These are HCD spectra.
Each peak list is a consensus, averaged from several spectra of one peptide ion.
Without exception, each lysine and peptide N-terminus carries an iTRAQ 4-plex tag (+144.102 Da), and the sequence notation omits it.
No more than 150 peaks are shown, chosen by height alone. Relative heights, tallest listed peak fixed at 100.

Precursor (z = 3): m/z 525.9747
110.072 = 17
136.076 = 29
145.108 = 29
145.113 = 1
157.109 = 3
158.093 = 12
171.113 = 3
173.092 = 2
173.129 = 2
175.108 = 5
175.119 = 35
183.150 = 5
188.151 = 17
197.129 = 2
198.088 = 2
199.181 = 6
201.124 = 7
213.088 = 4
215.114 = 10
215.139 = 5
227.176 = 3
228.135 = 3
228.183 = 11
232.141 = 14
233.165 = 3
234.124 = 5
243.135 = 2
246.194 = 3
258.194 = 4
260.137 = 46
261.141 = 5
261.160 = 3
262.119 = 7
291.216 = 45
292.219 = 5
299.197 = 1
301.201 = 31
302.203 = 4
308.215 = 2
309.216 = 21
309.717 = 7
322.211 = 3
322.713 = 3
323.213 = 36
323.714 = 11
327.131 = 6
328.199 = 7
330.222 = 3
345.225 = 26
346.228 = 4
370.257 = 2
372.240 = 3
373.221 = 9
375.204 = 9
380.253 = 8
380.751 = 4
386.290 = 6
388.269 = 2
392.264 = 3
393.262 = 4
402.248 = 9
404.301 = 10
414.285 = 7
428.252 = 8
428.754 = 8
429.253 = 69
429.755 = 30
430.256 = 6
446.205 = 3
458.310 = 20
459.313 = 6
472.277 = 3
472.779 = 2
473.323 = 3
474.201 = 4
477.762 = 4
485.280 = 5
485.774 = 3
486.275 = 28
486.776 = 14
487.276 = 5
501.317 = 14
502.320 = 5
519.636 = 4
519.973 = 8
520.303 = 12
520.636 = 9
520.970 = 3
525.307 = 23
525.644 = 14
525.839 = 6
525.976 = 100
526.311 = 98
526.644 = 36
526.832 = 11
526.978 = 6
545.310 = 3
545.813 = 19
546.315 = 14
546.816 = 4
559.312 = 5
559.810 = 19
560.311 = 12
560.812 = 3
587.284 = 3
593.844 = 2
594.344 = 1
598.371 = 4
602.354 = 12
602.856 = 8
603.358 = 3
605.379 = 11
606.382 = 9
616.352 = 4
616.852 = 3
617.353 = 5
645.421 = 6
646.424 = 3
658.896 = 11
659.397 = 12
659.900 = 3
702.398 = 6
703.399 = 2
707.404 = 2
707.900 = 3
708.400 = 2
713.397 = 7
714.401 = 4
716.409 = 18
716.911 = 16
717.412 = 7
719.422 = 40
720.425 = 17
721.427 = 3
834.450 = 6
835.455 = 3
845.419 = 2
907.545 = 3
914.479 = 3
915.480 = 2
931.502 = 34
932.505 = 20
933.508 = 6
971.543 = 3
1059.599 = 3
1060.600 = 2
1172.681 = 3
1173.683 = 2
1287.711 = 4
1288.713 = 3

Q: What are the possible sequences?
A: DIKPDNFLIGR, probability 0.99

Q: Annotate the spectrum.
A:
- 145.11: whole tag
- 157.11: y1-H2O
- 158.09: y1-NH3
- 171.11: internal-IG
- 175.12: y1
- 199.18: internal-LI-CO
- 213.09: internal-PD
- 215.11: y2-NH3
- 227.18: internal-LI
- 232.14: y2
- 233.17: internal-FL-CO
- 234.12: internal-NF-CO
- 260.14: b1
- 261.14: b1 iso1
- 261.16: internal-FL
- 262.12: internal-NF
- 323.21: b3++
- 323.71: b3++ iso1
- 327.13: internal-PDN
- 328.20: y3-NH3
- 345.23: y3
- 346.23: y3 iso1
- 370.26: internal-KP
- 373.22: b2
- 375.20: internal-NFL
- 386.29: internal-IK
- 429.25: b5++
- 429.76: b5++ iso1
- 430.26: b5++ iso2
- 458.31: y4
- 459.31: y4 iso1
- 474.20: internal-PDNF
- 477.76: b6-NH3++
- 485.28: internal-KPD
- 486.28: b6++
- 486.78: b6++ iso1
- 487.28: b6++ iso2
- 519.97: precursor-H2O+++
- 520.30: precursor-NH3+++
- 520.64: precursor-NH3+++ iso1
- 520.97: precursor-NH3+++ iso2
- 525.98: precursor+++
- 526.31: precursor+++ iso1
- 526.64: precursor+++ iso2
- 526.98: precursor+++ iso3
- 559.81: b7++
- 560.31: b7++ iso1
- 560.81: b7++ iso2
- 587.28: internal-PDNFL
- 593.84: y9-NH3++
- 594.34: y9-NH3++ iso1
- 598.37: internal-IKPD
- 602.35: y9++
- 602.86: y9++ iso1
- 603.36: y9++ iso2
- 605.38: y5
- 616.35: b8++
- 616.85: b8++ iso1
- 645.42: b3
- 646.42: b3 iso1
- 658.90: y10++
- 659.40: y10++ iso1
- 659.90: y10++ iso2
- 702.40: y6-NH3
- 703.40: y6-NH3 iso1
- 719.42: y6
- 720.43: y6 iso1
- 721.43: y6 iso2
- 834.45: y7
- 835.46: y7 iso1
- 914.48: y8-NH3
- 915.48: y8-NH3 iso1
- 931.50: y8
- 932.51: y8 iso1
- 933.51: y8 iso2
- 971.54: b6

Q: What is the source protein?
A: Casein kinase I (CK1, Q8IHZ9), residues 128 to 138.

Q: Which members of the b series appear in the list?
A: b1, b2, b3, b5, b6, b7 and b8.

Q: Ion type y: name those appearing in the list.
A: y1, y2, y3, y4, y5, y6, y7, y8, y9 and y10.